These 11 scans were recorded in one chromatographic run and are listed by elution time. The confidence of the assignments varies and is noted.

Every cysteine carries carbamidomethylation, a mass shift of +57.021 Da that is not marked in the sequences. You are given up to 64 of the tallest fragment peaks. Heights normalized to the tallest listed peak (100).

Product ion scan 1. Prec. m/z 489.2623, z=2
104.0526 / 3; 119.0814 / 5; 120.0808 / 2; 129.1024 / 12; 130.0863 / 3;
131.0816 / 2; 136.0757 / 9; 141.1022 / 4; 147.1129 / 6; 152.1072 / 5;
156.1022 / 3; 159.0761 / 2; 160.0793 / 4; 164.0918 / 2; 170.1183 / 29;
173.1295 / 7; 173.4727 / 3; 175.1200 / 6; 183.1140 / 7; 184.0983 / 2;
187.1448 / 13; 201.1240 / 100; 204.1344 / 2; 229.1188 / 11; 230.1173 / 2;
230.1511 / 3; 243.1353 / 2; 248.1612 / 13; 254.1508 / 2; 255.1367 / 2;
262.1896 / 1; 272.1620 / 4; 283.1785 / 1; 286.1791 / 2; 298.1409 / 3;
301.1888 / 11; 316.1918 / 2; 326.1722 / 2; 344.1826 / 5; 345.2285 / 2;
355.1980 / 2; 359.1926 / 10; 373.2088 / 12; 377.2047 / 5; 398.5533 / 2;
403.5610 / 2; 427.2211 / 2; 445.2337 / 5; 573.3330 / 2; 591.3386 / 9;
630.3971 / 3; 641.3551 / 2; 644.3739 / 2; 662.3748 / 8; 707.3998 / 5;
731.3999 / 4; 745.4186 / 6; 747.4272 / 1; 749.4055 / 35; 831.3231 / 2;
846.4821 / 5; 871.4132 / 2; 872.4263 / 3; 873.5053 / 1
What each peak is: 147.11 -> y1, 248.16 -> y2, 377.20 -> y3, 591.34 -> y4, 662.37 -> y5, 749.41 -> y6, 229.12 -> b2, 129.10 -> y1-18, 130.09 -> y1-17, 230.15 -> y2-18, 359.19 -> y3-18, 731.40 -> y6-18, 298.14 -> b3-18, 201.12 -> a2, 131.08 -> SA-28 internal, 159.08 -> SA internal, 254.15 -> LSA-18 internal, 272.16 -> LSA internal, 286.18 -> AK[+86.0368] internal, 326.17 -> K[+86.0368]E-18 internal, 344.18 -> K[+86.0368]E internal, 355.20 -> SAK[+86.0368]-18 internal, 373.21 -> SAK[+86.0368] internal, 427.22 -> K[+86.0368]ET-18 internal, 445.23 -> K[+86.0368]ET internal
Rank 1: DLSAK[+86.0368]ETK
Confidence in the match: fairly confident
Not ruled out: nothing close
Modified residues: hydroxyisobutyrylation on K5; Chemical formula: C41H72N10O17; Backbone bonds with an ion: 6 of 7; Protein match: Parvalbumin alpha (Pvalb, P32848); Protein positions: 77-84; Protein's organism: Mus musculus; Precursor neutral mass: 976.510 Da

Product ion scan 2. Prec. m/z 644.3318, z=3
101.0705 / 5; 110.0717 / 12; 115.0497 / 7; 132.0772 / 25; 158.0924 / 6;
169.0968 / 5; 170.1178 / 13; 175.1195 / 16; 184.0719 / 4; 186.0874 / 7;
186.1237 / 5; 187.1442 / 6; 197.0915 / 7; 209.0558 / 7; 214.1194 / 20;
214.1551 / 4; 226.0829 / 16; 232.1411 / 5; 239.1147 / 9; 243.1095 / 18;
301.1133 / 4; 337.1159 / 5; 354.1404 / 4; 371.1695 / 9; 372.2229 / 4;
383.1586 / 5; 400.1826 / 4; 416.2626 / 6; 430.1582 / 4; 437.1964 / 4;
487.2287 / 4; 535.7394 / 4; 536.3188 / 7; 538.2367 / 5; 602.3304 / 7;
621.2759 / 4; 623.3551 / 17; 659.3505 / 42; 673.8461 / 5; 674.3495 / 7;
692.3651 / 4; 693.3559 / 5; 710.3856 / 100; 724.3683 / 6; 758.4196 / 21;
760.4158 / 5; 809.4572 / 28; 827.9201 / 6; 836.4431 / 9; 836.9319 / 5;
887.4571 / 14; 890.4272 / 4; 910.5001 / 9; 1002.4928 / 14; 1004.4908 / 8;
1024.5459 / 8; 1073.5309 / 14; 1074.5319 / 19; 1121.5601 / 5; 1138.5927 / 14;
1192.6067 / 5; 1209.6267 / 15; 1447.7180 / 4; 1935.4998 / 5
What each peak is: 175.12 -> y1, 536.32 -> y3, 623.36 -> y4, 710.39 -> y5, 809.46 -> y6, 910.50 -> y7, 1024.55 -> y8, 1138.59 -> y9, 1209.63 -> y10, 673.85 -> y11^2, 1447.72 -> y12, 724.37 -> y12^2, 243.11 -> b2, 371.17 -> b3, 158.09 -> y1-17, 372.22 -> y2-17, 692.37 -> y5-18, 693.36 -> y5-17, 1121.56 -> y9-17, 1192.61 -> y10-17, 226.08 -> b2-17, 354.14 -> b3-17, 890.43 -> b8-17, 186.09 -> AN internal, 239.11 -> TH internal, 101.07 -> immonium Q, 110.07 -> immonium H, 674.35 -> y11^2 M+1
Rank 1: NQQITHANNTVSSFK[+86.0368]R
Confidence in the match: fairly confident
Not ruled out: nothing close
Modified residues: hydroxyisobutyrylation on K15; Chemical formula: C81H131N27O28; Backbone bonds with an ion: 13 of 15; Protein match: Heat shock protein 105 kDa (Hsph1, Q61699); Protein positions: 54-69; Protein's organism: Mus musculus; Precursor neutral mass: 1929.974 Da

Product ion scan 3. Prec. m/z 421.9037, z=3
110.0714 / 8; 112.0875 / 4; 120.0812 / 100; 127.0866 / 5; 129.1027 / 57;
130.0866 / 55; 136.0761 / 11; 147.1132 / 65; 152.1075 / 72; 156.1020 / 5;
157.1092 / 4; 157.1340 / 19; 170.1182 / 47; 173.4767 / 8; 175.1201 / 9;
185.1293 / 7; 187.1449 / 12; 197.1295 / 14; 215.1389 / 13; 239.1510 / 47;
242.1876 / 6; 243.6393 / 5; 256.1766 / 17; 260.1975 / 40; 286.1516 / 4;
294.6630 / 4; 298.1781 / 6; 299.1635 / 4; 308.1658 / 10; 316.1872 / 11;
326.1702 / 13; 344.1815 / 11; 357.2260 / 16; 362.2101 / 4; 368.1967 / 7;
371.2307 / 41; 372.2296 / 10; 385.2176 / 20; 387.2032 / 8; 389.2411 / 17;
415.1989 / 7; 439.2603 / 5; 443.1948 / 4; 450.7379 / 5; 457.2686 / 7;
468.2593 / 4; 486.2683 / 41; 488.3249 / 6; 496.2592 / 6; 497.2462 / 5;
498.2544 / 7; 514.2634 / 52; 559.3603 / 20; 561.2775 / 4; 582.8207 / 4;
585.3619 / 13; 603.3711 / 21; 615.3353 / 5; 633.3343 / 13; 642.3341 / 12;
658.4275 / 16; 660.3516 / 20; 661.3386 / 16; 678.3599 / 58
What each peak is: 147.11 -> y1, 260.20 -> y2, 389.24 -> y3, 603.37 -> y4, 582.82 -> y8^2, 256.18 -> b2, 385.22 -> b3, 514.26 -> b4, 661.34 -> b5, 129.10 -> y1-18, 130.09 -> y1-17, 242.19 -> y2-18, 371.23 -> y3-18, 585.36 -> y4-18, 239.15 -> b2-17, 120.08 -> b2-17^2, 368.20 -> b3-17, 496.26 -> b4-18, 357.23 -> a3, 486.27 -> a4, 633.33 -> a5, 286.15 -> RE internal, 316.19 -> K[+86.0368]E-28 internal, 326.17 -> K[+86.0368]E-18 internal, 344.18 -> K[+86.0368]E internal, 362.21 -> FK[+86.0368] internal, 457.27 -> K[+86.0368]EL internal, 112.09 -> immonium R-17
Rank 1: VREEFK[+86.0368]ELK
Confidence in the match: fairly confident
Not ruled out: nothing close
Modified residues: hydroxyisobutyrylation on K6; Chemical formula: C57H94N14O18; Backbone bonds with an ion: 8 of 8; Protein match: Prelamin-A/C (Lmna, P48678); Protein positions: 109-117; Protein's organism: Mus musculus; Precursor neutral mass: 1262.689 Da

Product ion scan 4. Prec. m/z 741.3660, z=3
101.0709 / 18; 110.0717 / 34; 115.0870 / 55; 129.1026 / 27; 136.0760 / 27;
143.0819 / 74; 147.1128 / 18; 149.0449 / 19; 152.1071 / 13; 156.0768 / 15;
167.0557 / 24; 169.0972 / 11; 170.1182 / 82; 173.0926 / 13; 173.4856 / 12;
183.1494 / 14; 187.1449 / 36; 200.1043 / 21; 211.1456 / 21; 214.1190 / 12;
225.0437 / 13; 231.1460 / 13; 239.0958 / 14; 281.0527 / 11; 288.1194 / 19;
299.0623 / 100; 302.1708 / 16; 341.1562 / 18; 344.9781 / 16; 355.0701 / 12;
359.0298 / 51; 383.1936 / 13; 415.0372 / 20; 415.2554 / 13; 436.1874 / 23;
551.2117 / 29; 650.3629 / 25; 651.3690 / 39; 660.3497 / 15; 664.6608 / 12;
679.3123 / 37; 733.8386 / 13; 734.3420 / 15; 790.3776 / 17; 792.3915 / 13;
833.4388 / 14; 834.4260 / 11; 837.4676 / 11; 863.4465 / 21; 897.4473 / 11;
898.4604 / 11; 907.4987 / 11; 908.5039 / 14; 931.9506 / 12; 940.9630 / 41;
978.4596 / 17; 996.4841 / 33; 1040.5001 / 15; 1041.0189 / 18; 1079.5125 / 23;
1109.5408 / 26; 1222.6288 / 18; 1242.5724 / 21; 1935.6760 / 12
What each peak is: 147.11 -> y1, 436.19 -> y3, 551.21 -> y4, 679.31 -> y5, 792.39 -> y6, 978.46 -> y8, 1079.51 -> y9, 1242.57 -> y10, 733.84 -> y12^2, 790.38 -> y13^2, 897.45 -> y14^2, 940.96 -> y15^2, 1040.50 -> y17^2, 143.08 -> b2, 214.12 -> b3, 129.10 -> y1-18, 931.95 -> y15-18^2, 996.48 -> y16-17^2, 115.09 -> a2, 288.12 -> TDA internal, 415.26 -> SK[+86.0368]L internal, 101.07 -> immonium Q, 110.07 -> immonium H, 136.08 -> immonium Y, 734.34 -> y12^2 M+1
Rank 1: AAAQSK[+86.0368]LSHYTDAIKDCEK
Confidence in the match: fairly confident
Not ruled out: nothing close
Modified residues: hydroxyisobutyrylation on K6; Chemical formula: C94H152N26O34S; Backbone bonds with an ion: 14 of 18; Protein match: Small glutamine-rich tetratricopeptide repeat-containing protein beta (Sgtb, Q8VD33); Protein positions: 126-144; Protein's organism: Mus musculus; Precursor neutral mass: 2221.076 Da

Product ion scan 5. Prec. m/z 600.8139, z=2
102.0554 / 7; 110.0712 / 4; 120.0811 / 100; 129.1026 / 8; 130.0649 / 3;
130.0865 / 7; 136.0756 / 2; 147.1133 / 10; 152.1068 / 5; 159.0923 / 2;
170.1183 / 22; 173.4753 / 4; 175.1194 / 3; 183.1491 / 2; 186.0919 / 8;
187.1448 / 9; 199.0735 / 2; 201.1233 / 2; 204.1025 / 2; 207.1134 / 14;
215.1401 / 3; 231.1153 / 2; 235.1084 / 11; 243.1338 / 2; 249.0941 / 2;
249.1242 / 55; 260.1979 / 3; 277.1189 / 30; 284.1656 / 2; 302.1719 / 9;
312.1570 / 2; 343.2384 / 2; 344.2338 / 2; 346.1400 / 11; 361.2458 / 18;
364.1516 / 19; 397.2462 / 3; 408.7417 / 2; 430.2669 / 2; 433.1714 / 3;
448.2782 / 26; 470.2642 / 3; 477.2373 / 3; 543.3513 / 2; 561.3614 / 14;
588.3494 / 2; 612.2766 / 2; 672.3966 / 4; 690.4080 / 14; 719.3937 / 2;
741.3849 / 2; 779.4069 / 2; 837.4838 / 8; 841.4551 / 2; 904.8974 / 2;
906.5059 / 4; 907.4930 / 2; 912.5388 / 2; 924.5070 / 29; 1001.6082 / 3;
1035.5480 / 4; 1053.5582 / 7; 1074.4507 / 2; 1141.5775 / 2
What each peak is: 147.11 -> y1, 361.25 -> y2, 448.28 -> y3, 561.36 -> y4, 690.41 -> y5, 924.51 -> y7, 1053.56 -> y8, 277.12 -> b2, 364.15 -> b3, 129.10 -> y1-18, 130.09 -> y1-17, 430.27 -> y3-18, 543.35 -> y4-18, 672.40 -> y5-18, 1035.55 -> y8-18, 346.14 -> b3-18, 249.12 -> a2, 201.12 -> IS internal, 207.11 -> SF-28 internal, 215.14 -> EI-28 internal, 235.11 -> SF internal, 243.13 -> EI internal, 302.17 -> SK[+86.0368] internal, 477.24 -> SFEI internal, 102.06 -> immonium E, 120.08 -> immonium F
Rank 1: FESFEISK[+86.0368]K
Confidence in the match: fairly confident
Not ruled out: nothing close
Modified residues: hydroxyisobutyrylation on K8; Chemical formula: C56H85N11O18; Backbone bonds with an ion: 8 of 8; Precursor neutral mass: 1199.613 Da

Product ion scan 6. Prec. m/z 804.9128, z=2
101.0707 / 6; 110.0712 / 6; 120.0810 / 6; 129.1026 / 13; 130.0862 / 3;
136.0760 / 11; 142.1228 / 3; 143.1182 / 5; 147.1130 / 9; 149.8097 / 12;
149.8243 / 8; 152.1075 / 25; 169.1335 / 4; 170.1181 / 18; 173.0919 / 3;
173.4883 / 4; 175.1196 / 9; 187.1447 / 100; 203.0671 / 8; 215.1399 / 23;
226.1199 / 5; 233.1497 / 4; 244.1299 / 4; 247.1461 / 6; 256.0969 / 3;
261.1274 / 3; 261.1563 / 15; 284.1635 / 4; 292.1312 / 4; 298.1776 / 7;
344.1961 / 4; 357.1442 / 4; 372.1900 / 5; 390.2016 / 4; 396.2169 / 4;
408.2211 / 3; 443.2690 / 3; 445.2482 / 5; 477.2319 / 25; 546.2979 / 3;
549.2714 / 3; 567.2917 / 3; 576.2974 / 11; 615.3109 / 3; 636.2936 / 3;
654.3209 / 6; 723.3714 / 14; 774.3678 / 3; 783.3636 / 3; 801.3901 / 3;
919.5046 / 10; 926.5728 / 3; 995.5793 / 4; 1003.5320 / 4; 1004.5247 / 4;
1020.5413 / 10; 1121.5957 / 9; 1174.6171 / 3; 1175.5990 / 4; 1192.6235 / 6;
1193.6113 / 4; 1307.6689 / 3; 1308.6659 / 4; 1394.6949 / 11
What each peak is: 215.14 -> y2, 298.18 -> b2, 445.25 -> b3, 546.30 -> b4, 1193.61 -> b8, 1307.67 -> b9, 654.32 -> b9^2, 1394.69 -> b10, 284.16 -> y3-18, 1175.60 -> b8-18, 120.08 -> immonium F, 1308.67 -> b9 M+1
Rank 1: K[+72.0211]PFTFKWWNSVP
Confidence in the match: doubtful
Not ruled out: nothing close
Precursor neutral mass: 1607.811 Da

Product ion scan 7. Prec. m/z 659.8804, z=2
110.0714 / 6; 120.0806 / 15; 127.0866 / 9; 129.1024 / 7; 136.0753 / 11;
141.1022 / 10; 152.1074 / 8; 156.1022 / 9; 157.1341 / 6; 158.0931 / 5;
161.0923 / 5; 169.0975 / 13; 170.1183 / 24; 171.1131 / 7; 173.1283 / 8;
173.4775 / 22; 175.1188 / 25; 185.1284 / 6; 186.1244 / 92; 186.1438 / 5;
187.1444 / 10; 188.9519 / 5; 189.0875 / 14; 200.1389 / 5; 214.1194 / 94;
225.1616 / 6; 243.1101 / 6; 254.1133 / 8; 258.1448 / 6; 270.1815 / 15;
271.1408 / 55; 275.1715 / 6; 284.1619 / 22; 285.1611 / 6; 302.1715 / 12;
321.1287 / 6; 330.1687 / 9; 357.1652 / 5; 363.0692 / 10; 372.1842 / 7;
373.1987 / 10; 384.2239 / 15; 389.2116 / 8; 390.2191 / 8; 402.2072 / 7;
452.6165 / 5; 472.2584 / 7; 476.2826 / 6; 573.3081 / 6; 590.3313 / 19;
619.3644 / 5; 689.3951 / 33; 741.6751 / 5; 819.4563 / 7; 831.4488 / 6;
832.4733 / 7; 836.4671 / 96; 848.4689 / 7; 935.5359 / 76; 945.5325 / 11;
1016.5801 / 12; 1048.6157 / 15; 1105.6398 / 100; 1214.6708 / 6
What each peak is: 175.12 -> y1, 476.28 -> y3, 590.33 -> y4, 689.40 -> y5, 836.47 -> y6, 935.54 -> y7, 1048.62 -> y8, 1105.64 -> y9, 214.12 -> b2, 271.14 -> b3, 384.22 -> b4, 158.09 -> y1-17, 573.31 -> y4-17, 254.11 -> b3-17, 186.12 -> a2, 171.11 -> GL internal, 270.18 -> VGL internal, 284.16 -> SK[+86.0368]-18 internal, 302.17 -> SK[+86.0368] internal, 120.08 -> immonium F
Rank 1: NVGLVFVNSK[+86.0368]R
Confidence in the match: fairly confident
Not ruled out: nothing close
Modified residues: hydroxyisobutyrylation on K10; Chemical formula: C59H99N17O17; Backbone bonds with an ion: 8 of 10; Precursor neutral mass: 1317.746 Da

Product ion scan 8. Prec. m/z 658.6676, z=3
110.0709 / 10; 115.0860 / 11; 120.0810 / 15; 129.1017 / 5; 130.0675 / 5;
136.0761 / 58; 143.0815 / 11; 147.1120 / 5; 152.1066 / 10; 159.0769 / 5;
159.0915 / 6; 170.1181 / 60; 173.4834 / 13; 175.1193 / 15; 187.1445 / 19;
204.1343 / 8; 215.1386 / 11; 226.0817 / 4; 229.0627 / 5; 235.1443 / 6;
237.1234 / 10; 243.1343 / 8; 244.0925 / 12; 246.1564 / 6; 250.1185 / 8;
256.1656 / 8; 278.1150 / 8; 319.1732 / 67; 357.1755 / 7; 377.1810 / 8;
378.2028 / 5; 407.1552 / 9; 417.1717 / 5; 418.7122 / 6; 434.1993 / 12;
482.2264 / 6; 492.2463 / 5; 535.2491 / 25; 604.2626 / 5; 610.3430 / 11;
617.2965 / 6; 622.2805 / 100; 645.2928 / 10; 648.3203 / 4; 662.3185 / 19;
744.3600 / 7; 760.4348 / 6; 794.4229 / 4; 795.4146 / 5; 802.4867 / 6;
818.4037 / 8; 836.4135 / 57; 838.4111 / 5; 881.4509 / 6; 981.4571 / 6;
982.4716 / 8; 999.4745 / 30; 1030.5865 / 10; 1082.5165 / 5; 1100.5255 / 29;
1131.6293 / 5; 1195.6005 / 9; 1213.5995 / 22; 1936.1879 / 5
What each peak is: 175.12 -> y1, 319.17 -> y3, 434.20 -> y4, 535.25 -> y5, 622.28 -> y6, 836.41 -> y7, 418.71 -> y7^2, 999.47 -> y8, 1100.53 -> y9, 1213.60 -> y10, 143.08 -> b2, 256.17 -> b3, 662.32 -> b6, 417.17 -> y4-17, 604.26 -> y6-18, 818.40 -> y7-18, 981.46 -> y8-18, 1082.52 -> y9-18, 1195.60 -> y10-18, 482.23 -> b5-17, 645.29 -> b6-17, 744.36 -> b7-17, 115.09 -> a2, 187.14 -> LT-28 internal, 215.14 -> LT internal, 226.08 -> EN-18 internal, 243.13 -> IE internal, 244.09 -> EN internal, 250.12 -> NY-28 internal, 278.12 -> NY internal, 357.18 -> IEN internal, 377.18 -> NYV internal, 378.20 -> YK[+86.0368] internal, 407.16 -> ENY internal, 136.08 -> immonium Y
Rank 1: AAIENYVLTYK[+86.0368]STDGSR
Confidence in the match: fairly confident
Not ruled out: nothing close
Modified residues: hydroxyisobutyrylation on K11; Chemical formula: C86H136N22O31; Backbone bonds with an ion: 12 of 16; Protein match: Tenascin-R (Tnr, Q8BYI9); Protein positions: 1066-1082; Protein's organism: Mus musculus; Precursor neutral mass: 1972.981 Da

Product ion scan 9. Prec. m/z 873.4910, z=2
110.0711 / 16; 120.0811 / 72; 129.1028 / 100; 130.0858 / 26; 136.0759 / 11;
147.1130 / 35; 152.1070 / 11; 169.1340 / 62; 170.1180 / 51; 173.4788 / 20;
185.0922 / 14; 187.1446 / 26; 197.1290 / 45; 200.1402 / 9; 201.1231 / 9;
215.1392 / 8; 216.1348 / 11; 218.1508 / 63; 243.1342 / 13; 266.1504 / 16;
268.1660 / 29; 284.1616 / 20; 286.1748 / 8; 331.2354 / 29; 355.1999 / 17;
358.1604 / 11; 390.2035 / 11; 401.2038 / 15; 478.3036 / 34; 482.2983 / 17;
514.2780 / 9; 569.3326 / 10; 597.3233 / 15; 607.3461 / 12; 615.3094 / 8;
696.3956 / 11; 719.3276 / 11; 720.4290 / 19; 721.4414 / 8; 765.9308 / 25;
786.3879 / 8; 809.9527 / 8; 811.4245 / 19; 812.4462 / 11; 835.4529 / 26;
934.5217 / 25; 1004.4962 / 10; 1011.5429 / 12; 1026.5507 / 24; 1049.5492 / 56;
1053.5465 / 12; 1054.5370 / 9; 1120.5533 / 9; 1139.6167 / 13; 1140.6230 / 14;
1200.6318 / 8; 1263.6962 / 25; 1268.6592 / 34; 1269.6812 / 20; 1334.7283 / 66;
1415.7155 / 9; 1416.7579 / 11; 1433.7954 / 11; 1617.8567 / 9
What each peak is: 147.11 -> y1, 218.15 -> y2, 331.24 -> y3, 478.30 -> y4, 607.35 -> y5, 720.43 -> y6, 835.45 -> y7, 934.52 -> y8, 1049.55 -> y9, 1263.70 -> y10, 1334.73 -> y11, 1433.80 -> y12, 765.93 -> y13^2, 1617.86 -> y14, 216.13 -> b2, 812.45 -> b7, 1026.55 -> b9, 1139.62 -> b10, 1268.66 -> b11, 1415.72 -> b12, 129.10 -> y1-18, 130.09 -> y1-17, 200.14 -> y2-18, 201.12 -> y2-17, 1416.76 -> y12-17, 169.13 -> PV-28 internal, 185.09 -> SP internal, 197.13 -> PV internal, 215.14 -> LE-28 internal, 243.13 -> LE internal, 266.15 -> SPV-18 internal, 268.17 -> PVA internal, 284.16 -> SPV internal, 286.17 -> AK[+86.0368] internal, 355.20 -> SPVA internal, 358.16 -> DLE internal, 390.20 -> LEF internal, 401.20 -> AK[+86.0368]D internal, 482.30 -> PVAK[+86.0368] internal, 597.32 -> PVAK[+86.0368]D internal, 696.40 -> PVAK[+86.0368]DV internal, 120.08 -> immonium F, 1140.62 -> b10 M+1
Rank 1: KSPVAK[+86.0368]DVDLEFLAK
Confidence in the match: fairly confident
Not ruled out: nothing close
Modified residues: hydroxyisobutyrylation on K6; Chemical formula: C80H132N18O25; Backbone bonds with an ion: 14 of 14; Protein match: Transitional endoplasmic reticulum ATPase (Vcp, Q01853); Protein positions: 663-677; Protein's organism: Mus musculus; Precursor neutral mass: 1744.967 Da

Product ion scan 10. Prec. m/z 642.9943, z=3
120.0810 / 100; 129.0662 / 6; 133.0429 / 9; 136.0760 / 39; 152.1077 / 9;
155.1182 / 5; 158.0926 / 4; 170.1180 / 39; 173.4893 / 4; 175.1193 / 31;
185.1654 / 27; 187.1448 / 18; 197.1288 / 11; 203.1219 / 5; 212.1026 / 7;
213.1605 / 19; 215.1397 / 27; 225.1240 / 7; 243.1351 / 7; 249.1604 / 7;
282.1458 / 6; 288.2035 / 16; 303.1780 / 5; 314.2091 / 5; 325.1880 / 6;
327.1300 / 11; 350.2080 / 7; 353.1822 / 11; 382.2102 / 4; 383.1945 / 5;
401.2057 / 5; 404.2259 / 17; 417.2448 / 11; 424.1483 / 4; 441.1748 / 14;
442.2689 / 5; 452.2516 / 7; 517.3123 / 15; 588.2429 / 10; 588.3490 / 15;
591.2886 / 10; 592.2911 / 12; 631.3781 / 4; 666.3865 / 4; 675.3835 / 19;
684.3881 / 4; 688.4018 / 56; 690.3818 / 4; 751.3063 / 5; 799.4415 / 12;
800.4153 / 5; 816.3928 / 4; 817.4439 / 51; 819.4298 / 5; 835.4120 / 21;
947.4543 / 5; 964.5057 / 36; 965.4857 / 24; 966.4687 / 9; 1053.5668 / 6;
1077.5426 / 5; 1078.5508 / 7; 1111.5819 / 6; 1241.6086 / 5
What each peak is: 175.12 -> y1, 288.20 -> y2, 417.24 -> y3, 631.38 -> y4, 688.40 -> y5, 817.44 -> y6, 964.51 -> y7, 1111.58 -> y8, 213.16 -> b2, 816.39 -> b7, 158.09 -> y1-17, 800.42 -> y6-17, 185.17 -> a2, 212.10 -> PN internal, 215.14 -> EL-28 internal, 225.12 -> EL-18 internal, 243.14 -> EL internal, 327.13 -> PND internal, 383.19 -> EGK[+86.0368]-18 internal, 401.21 -> EGK[+86.0368] internal, 441.17 -> PNDN internal, 588.24 -> PNDNF internal, 120.08 -> immonium F, 136.08 -> immonium Y
Rank 1: VLYPNDNFFEGK[+86.0368]ELR
Confidence in the match: fairly confident
Not ruled out: nothing close
Modified residues: hydroxyisobutyrylation on K12; Chemical formula: C89H131N21O27; Backbone bonds with an ion: 9 of 14; Precursor neutral mass: 1925.961 Da

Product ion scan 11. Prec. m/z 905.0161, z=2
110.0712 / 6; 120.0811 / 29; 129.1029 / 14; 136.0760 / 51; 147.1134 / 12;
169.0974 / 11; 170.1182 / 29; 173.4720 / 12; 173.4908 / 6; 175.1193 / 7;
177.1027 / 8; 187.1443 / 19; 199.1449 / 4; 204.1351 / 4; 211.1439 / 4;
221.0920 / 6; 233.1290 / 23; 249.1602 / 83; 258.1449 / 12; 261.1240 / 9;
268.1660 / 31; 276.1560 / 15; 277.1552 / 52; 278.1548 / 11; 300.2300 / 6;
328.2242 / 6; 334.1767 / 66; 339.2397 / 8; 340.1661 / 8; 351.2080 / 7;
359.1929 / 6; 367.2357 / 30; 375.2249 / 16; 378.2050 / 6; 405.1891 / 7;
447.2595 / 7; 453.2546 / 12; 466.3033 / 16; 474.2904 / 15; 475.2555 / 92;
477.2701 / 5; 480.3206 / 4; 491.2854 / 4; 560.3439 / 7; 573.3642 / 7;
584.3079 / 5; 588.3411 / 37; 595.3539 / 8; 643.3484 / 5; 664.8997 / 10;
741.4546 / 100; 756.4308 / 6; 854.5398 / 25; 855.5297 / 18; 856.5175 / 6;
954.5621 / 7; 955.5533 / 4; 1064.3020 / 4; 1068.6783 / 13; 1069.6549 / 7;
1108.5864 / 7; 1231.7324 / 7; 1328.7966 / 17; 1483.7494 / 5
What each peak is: 147.11 -> y1, 276.16 -> y2, 375.22 -> y3, 474.29 -> y4, 573.36 -> y5, 741.45 -> y7, 854.54 -> y8, 1068.68 -> y9, 1231.73 -> y10, 1328.80 -> y11, 664.90 -> y11^2, 277.16 -> b2, 334.18 -> b3, 129.10 -> y1-18, 258.14 -> y2-18, 249.16 -> a2, 169.10 -> PA internal, 199.14 -> VV internal, 211.14 -> IP internal, 221.09 -> YG internal, 233.13 -> PY-28 internal, 261.12 -> PY internal, 268.17 -> PAV internal, 300.23 -> K[+86.0368]I-28 internal, 328.22 -> K[+86.0368]I internal, 367.24 -> PAVV internal, 378.21 -> YK[+86.0368] internal, 466.30 -> PAVVV internal, 475.26 -> PYK[+86.0368] internal, 491.29 -> YK[+86.0368]I internal, 588.34 -> PYK[+86.0368]I internal, 756.43 -> PYK[+86.0368]IPA internal, 120.08 -> immonium F, 136.08 -> immonium Y
Rank 1: LYGFPYK[+86.0368]IPAVVVEK
Confidence in the match: fairly confident
Not ruled out: nothing close
Modified residues: hydroxyisobutyrylation on K7; Chemical formula: C90H137N17O22; Backbone bonds with an ion: 12 of 14; Protein match: Cytoplasmic dynein 1 light intermediate chain 1 (Dync1li1, Q8R1Q8); Protein positions: 304-318; Protein's organism: Mus musculus; Precursor neutral mass: 1808.018 Da

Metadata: Origin (species): Mus musculus. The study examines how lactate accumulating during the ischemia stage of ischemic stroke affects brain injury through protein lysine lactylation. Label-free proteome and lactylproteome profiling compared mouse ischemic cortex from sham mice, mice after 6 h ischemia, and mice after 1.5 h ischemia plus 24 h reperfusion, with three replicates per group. The proteins were cleaved with trypsin. Spectra were recorded on Q Exactive Plus using HCD fragmentation.